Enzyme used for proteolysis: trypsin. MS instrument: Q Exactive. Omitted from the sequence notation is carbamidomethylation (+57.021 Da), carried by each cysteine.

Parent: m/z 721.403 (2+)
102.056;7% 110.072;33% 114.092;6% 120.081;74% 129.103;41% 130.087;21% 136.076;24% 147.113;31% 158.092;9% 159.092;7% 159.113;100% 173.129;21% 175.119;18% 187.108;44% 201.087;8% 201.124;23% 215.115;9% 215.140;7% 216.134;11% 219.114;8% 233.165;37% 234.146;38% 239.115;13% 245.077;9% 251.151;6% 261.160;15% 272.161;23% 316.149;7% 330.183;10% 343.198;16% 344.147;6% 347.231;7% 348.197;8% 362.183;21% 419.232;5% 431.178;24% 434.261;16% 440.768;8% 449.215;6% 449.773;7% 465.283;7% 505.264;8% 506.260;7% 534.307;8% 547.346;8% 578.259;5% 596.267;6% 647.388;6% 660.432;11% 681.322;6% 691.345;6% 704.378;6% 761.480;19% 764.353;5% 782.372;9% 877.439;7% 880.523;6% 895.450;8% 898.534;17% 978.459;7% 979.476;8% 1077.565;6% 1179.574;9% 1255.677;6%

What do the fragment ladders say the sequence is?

The precursor ion at m/z 721.403 carries charge 2+, so its neutral mass is 1440.791 Da.

y series (read from the C-terminus; start 19.018, water plus a proton):
y1 147.113: +128.095 = K
y2 234.146: +87.033 = S
y3 347.231: +113.085 = L/I
y4 434.261: +87.030 = S
y5 547.346: +113.085 = L/I
y6 660.432: +113.086 = L/I
y7 761.480: +101.048 = T
y8 898.534: +137.054 = H
y ion 1255.677: +357.143 = a gap, not read here
Final y -> MH+: 186.12 = a gap, not read here

Here is the b series, read from the N-terminus and starting from a proton (1.007):
b2 187.108: +186.101 = tentatively S + V, order unknown
b3 316.149: +129.041 = E
b4 431.178: +115.029 = D
b6 681.322: +250.144 = tentatively H + L/I, order unknown
b7 782.372: +101.050 = T
b8 895.450: +113.078 = L/I

The complement of y 898.534 lies 113.09 from b 431.178: L/I

What the steps support is [gap 186.101]EDLHTLLSLSK; they leave the rest open. I and L are not distinguished.

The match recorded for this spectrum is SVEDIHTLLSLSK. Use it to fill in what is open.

Gap 186.101 -> SV (186.100)
Total: 1440.782 Da calculated, 1440.791 Da from the precursor.

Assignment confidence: good
Peak labels: 102.06 -> E immonium, 110.07 -> H immonium, 129.10 -> y1-H2O+, 130.09 -> y1-NH3+, 147.11 -> y1+, 159.11 -> a2+, 173.13 -> internal LS-CO, 187.11 -> b2+, 201.12 -> internal LS, 215.14 -> internal TL, 216.13 -> y2-H2O+, 234.15 -> y2+, 239.12 -> internal HT, 245.08 -> internal ED, 251.15 -> internal IH, 316.15 -> b3+, 344.15 -> internal VED, 347.23 -> y3+, 431.18 -> b4+, 434.26 -> y4+, 440.77 -> y8-H2O++, 449.77 -> y8++, 465.28 -> internal IHTL, 547.35 -> y5+, 660.43 -> y6+, 681.32 -> b6+, 761.48 -> y7+, 764.35 -> b7-H2O+, 782.37 -> b7+, 877.44 -> b8-H2O+, 880.52 -> y8-H2O+, 895.45 -> b8+, 898.53 -> y8+, 1077.57 -> b10-H2O+, 1255.68 -> y11+